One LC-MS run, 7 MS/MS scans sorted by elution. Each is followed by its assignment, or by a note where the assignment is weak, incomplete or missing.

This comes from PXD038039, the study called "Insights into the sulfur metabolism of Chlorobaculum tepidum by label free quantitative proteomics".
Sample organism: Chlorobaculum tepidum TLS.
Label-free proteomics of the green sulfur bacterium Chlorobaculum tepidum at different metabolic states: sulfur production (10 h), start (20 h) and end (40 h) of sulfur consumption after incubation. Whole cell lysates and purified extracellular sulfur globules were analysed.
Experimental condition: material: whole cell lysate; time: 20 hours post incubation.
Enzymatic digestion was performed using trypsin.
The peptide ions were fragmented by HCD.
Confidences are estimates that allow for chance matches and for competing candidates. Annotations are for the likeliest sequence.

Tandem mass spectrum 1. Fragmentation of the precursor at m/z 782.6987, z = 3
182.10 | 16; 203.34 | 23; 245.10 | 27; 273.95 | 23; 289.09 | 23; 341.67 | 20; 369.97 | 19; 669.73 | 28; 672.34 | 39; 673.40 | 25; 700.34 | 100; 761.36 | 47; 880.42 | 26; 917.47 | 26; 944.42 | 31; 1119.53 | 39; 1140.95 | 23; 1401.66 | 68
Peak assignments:
| m/z | ion |
|---|---|
| 673.40 | y5 |
| 917.47 | y7 |
| 1119.53 | y9 |
| 1401.66 | y12 |
| 700.34 | b8 |
| 944.42 | b10 |
| 341.67 | b8-H2O^2 |
| 880.42 | b10-CH4SO |
| 672.34 | a8 |
| 245.10 | internal-PM(ox) |
Match: SRPSGGSAPM(ox)PGQSDEDEQIRK picked at isotope +1
Assignment confidence: low

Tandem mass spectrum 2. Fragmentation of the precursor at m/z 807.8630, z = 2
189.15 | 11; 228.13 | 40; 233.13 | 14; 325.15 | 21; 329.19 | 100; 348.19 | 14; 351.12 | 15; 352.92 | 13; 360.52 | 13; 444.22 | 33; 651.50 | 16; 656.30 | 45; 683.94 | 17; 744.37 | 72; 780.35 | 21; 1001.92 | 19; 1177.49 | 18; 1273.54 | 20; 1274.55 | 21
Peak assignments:
| m/z | ion |
|---|---|
| 329.19 | y3 |
| 444.22 | y4 |
| 656.30 | y6 |
| 1273.54 | y11 |
| 228.13 | b2 |
| 325.15 | b3-NH3 |
| 1274.55 | y11 iso1 |
Match: LNNPYNNEPDN(deam)GPR
Assignment confidence: fairly high
Elemental formula: C67H99N21O26
Matched intensity: 53%
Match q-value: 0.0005

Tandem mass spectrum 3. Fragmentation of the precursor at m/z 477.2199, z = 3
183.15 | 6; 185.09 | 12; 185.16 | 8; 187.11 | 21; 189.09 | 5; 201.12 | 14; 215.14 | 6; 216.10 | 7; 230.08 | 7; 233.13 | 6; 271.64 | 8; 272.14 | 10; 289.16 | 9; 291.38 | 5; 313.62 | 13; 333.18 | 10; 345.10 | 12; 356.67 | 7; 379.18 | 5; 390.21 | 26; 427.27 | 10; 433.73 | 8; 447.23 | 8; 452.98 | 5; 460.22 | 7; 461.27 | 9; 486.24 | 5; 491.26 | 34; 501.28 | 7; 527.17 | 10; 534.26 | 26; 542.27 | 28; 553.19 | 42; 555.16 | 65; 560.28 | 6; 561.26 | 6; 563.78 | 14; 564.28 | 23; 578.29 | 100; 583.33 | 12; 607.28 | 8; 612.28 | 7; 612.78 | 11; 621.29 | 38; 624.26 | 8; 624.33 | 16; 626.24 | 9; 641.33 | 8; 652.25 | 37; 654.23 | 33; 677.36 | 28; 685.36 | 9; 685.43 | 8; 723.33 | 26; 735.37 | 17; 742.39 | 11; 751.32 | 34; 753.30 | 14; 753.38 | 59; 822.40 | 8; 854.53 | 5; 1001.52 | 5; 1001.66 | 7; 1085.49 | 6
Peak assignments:
| m/z | ion |
|---|---|
| 289.16 | y2 |
| 390.21 | y3 |
| 491.26 | y4 |
| 578.29 | y5 |
| 677.36 | y6 |
| 187.11 | b2 |
| 555.16 | b5 |
| 654.23 | b6 |
| 753.30 | b7 |
| 272.14 | y2-NH3 |
| 560.28 | y5-H2O |
| 561.26 | y5-NH3 |
| 527.17 | a5 |
| 626.24 | a6 |
Match: SVDNDVVVSTTNR with an aluminium ion in place of three protons (+23.958 Da) (unlocalised)
Assignment confidence: fairly high

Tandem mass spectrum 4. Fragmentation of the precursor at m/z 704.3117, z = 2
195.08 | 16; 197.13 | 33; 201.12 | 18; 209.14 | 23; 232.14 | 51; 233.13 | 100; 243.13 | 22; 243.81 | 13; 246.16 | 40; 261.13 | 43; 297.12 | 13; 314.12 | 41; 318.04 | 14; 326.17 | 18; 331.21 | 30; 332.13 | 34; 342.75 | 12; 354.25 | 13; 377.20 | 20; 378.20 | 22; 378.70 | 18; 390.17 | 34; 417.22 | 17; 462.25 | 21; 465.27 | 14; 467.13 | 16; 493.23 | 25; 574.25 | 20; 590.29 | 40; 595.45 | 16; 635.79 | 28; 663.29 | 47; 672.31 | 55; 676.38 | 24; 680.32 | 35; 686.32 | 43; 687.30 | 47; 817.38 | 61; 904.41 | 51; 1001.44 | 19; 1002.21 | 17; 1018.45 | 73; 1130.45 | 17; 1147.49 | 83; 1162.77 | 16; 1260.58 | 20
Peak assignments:
| m/z | ion |
|---|---|
| 232.14 | y2 |
| 331.21 | y3 |
| 462.25 | y4 |
| 680.32 | y5 |
| 817.38 | y6 |
| 904.41 | y7 |
| 1018.45 | y8 |
| 1147.49 | y9 |
| 574.25 | y9^2 |
| 1260.58 | y10 |
| 261.13 | b2 |
| 390.17 | b3 |
| 663.29 | y5-NH3 |
| 197.13 | b2-CH4SO |
| 326.17 | b3-CH4SO |
| 233.13 | a2 |
| 672.31 | prec-CH4SO^2 |
| 243.13 | internal-LE |
Match: M(ox)LENSHW(diox)MVGR
Assignment confidence: fairly high
Elemental formula: C58H90N18O19S2
Matched intensity: 56%
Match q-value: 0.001

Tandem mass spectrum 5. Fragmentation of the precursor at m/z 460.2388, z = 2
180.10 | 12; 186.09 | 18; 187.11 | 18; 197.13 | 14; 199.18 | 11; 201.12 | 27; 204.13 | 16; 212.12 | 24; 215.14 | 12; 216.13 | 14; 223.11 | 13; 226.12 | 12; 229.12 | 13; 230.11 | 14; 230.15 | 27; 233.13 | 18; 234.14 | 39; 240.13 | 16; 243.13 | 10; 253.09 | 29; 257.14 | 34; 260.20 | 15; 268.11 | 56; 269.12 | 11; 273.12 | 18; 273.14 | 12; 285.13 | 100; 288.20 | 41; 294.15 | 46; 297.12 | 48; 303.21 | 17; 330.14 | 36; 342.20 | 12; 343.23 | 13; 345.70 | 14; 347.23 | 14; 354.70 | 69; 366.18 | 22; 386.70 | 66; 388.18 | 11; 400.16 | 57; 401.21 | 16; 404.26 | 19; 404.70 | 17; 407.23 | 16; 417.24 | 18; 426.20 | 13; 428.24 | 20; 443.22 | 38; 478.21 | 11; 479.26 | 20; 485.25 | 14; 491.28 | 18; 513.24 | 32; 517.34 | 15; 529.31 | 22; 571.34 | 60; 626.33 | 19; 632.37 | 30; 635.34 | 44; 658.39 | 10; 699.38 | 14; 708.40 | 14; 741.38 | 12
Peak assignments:
| m/z | ion |
|---|---|
| 294.15 | y2 |
| 407.23 | y3 |
| 635.34 | y5 |
| 386.70 | y6^2 |
| 285.13 | b2 |
| 400.16 | b3 |
| 513.24 | b4 |
| 626.33 | b5 |
| 230.15 | y2-CH4SO |
| 343.23 | y3-CH4SO |
| 571.34 | y5-CH4SO |
| 708.40 | y6-CH4SO |
| 354.70 | y6-CH4SO^2 |
| 257.14 | a2 |
| 485.25 | a4 |
| 428.24 | prec-CH4SO^2 |
| 342.20 | internal-DIL |
| 366.18 | internal-HDI |
| 479.26 | internal-HDIL |
Match: FHDILM(ox)K
Assignment confidence: fairly high
Elemental formula: C42H66N10O11S
Matched intensity: 44%
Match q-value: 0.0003
Cleavage: one end was not made by the enzyme

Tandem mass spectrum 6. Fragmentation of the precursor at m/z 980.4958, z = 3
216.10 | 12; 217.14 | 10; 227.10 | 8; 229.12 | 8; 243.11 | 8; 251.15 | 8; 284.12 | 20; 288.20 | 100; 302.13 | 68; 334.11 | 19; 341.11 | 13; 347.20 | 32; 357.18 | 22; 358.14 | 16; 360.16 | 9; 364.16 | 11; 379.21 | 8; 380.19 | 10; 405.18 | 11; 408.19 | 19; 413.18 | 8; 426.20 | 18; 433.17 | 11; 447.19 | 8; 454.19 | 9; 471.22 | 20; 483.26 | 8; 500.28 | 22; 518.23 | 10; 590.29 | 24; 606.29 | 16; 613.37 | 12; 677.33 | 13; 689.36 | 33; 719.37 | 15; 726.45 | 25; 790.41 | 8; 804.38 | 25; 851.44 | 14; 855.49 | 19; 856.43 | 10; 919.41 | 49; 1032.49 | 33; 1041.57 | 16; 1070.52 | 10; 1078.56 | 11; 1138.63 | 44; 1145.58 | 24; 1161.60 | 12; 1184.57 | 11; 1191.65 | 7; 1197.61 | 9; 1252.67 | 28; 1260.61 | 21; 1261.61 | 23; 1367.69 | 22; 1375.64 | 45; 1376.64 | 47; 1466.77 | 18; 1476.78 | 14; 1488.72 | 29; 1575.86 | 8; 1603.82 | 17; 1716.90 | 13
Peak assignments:
| m/z | ion |
|---|---|
| 288.20 | y2 |
| 500.28 | y4 |
| 613.37 | y5 |
| 726.45 | y6 |
| 855.49 | y7 |
| 1041.57 | y8 |
| 1138.63 | y9 |
| 1252.67 | y10 |
| 1367.69 | y11 |
| 1466.77 | y12 |
| 1603.82 | y13 |
| 1716.90 | y14 |
| 1161.60 | y19^2 |
| 302.13 | b3 |
| 433.17 | b4 |
| 483.26 | y4-NH3 |
| 284.12 | b3-H2O |
| 405.18 | a4 |
| 334.11 | internal-SDM |
| 360.16 | internal-DMI |
| 364.16 | internal-PEH |
| 380.19 | internal-EHL |
| 413.18 | internal-PWE |
| 426.20 | internal-VDNP |
| 447.19 | internal-SDMI |
| 606.29 | internal-PEHLE |
| 719.37 | internal-PEHLEL |
Match: VSDMIAPEHLELHVDNPWEILPDLR picked at isotope +1
Assignment confidence: high
Elemental formula: C132H204N34O40S
Matched intensity: 46%
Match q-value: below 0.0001

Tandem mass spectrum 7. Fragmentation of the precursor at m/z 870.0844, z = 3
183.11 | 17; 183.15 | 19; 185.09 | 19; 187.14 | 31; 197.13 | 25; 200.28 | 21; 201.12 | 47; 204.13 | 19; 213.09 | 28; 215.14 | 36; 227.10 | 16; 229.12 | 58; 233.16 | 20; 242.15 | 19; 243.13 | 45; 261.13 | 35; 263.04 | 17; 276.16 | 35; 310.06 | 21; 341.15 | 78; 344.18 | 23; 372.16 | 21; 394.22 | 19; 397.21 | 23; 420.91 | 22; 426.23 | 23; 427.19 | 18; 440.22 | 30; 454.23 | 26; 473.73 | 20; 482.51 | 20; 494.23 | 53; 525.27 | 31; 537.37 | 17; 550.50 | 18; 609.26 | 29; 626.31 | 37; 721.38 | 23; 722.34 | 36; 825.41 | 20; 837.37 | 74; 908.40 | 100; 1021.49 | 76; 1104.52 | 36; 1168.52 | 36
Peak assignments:
| m/z | ion |
|---|---|
| 276.16 | y2 |
| 494.23 | y4 |
| 609.26 | y5 |
| 722.34 | y6 |
| 837.37 | y7 |
| 908.40 | y8 |
| 1021.49 | y9 |
| 1168.52 | y10 |
| 229.12 | b2 |
| 397.21 | b4 |
| 454.23 | b5 |
| 1104.52 | y10-CH4SO |
| 201.12 | a2 |
| 426.23 | a5 |
| 185.09 | internal-DP-CO |
| 187.14 | internal-TI-CO |
| 197.13 | internal-TI-H2O |
| 213.09 | internal-DP |
| 215.14 | internal-TI |
| 243.13 | internal-IE |
| 261.13 | internal-LM(ox) |
| 341.15 | internal-DPAG |
| 344.18 | internal-TIE |
| 525.27 | internal-PAGDIA |
Match: IDPAGDIATIETELM(ox)LADLDSMEK picked at isotope +1
Assignment confidence: fairly high
Elemental formula: C110H183N25O43S2
Matched intensity: 70%
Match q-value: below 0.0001